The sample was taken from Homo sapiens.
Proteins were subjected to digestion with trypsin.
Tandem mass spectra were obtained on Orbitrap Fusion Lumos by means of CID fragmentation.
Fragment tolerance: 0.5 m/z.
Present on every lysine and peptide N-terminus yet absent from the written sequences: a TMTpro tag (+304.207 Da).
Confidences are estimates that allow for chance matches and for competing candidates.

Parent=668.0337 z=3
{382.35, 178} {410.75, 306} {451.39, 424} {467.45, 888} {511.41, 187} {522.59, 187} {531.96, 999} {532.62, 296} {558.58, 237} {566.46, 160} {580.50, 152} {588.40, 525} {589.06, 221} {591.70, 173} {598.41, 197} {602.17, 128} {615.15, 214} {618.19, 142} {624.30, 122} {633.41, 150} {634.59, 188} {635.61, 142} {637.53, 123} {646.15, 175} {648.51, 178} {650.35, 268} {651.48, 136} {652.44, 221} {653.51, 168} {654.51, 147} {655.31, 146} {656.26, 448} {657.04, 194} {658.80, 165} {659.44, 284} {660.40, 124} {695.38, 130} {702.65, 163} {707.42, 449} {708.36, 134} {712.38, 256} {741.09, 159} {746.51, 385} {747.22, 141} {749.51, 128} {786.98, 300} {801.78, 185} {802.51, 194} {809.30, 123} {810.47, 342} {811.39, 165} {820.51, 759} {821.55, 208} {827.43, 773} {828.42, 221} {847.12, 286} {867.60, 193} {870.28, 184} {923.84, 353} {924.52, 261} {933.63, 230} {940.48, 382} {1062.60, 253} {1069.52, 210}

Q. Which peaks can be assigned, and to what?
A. 382.35 [y_3] | 511.41 [y_4] | 598.41 [y_5] | 712.38 [y_6] | 827.43 [y_7] | 940.48 [y_8] | 1069.52 [y_9] | 648.51 [y_11++] | 707.42 [b_4] | 820.51 [b_5] | 933.63 [b_6] | 1062.60 [b_7] | 531.96 [b_7++] | 588.40 [b_8++] | 646.15 [b_9++] | 746.51 [b_11++] | 867.60 [b_13++] | 923.84 [b_14++] | 695.38 [y_6-NH3] | 708.36 [b_4 iso1] | 821.55 [b_5 iso1] | 828.42 [y_7 iso1]

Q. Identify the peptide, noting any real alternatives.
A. ITGMLLEIDNSELLH
Estimated probability: 99%

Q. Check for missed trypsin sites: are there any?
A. None present.

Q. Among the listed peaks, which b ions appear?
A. b4, b5, b6, b7, b8, b9, b11, b13 and b14.